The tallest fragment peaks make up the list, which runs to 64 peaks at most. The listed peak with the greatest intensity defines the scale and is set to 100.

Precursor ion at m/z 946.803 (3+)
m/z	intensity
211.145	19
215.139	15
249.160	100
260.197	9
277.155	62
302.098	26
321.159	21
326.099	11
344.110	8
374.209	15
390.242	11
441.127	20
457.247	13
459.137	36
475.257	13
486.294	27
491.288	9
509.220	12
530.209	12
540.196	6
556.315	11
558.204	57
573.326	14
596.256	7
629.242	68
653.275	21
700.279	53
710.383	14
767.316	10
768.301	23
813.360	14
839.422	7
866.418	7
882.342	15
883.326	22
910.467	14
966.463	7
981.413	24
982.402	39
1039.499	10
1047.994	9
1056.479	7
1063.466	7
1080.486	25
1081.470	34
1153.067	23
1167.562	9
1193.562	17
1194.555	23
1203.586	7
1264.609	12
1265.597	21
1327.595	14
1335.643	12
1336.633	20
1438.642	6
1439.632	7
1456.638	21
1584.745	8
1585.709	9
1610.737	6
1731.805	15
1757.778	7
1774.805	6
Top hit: no reliable match

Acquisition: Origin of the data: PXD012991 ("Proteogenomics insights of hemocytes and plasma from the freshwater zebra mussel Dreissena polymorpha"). The sample derives from Dreissena polymorpha. Protease: trypsin. Instrument: Q Exactive.